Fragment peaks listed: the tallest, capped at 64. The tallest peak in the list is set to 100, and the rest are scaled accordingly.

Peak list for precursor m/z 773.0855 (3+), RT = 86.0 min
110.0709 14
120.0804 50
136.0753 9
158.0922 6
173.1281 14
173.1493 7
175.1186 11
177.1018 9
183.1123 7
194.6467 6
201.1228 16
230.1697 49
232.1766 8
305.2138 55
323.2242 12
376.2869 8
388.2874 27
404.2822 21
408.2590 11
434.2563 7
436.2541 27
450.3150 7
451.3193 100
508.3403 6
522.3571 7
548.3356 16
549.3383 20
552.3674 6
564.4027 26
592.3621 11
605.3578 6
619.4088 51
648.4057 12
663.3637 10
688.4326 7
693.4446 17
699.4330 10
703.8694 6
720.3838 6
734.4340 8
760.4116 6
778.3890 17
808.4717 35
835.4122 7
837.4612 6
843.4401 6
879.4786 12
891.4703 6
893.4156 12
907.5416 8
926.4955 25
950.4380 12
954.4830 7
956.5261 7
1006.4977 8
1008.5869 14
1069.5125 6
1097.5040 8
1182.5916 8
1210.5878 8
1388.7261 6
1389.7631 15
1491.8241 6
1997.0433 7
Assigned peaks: 120.0804 [imm(F)]; 201.1228 [a2]; 305.2138 [cleaved tag]; 451.3193 [y1]; 564.4027 [y2]; 605.3578 [internal K[+304.2071]DG]; 663.3637 [internal DDK[+304.2071]]; 693.4446 [y3]; 720.3838 [internal DK[+304.2071]DG]; 778.3890 [internal DDDK[+304.2071]]; 808.4717 [y4]; 891.4703 [b5]; 907.5416 [y5]; 1006.4977 [b6]; 1008.5869 [y6]; 1182.5916 [a8]; 1210.5878 [b8]
Best hit: IDDDK[+304.2071]DGFVTVDELK[+304.2071]
How sure: 99%
Molecular formula: C90[13C]14H167N19[15N]4O35 | Calculated mass: 2316.2346 Da | Mass error: +0.0 ppm | Backbone bonds with an ion: 9 of 14 | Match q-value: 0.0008 | Protein's organism: Mus musculus | Precursor neutral mass: 2316.235 Da | Order not shown by the fragments: I1-K5, G7-F8

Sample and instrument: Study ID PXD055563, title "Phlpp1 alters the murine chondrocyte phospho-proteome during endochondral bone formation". Organism: Mus musculus. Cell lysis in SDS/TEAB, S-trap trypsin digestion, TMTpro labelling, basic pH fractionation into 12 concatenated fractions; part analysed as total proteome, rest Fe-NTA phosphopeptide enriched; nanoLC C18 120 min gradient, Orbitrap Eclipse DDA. Experimental condition: material: chondrocytes; extract: total protein (unenriched); fraction: 03. The digesting enzyme was trypsin.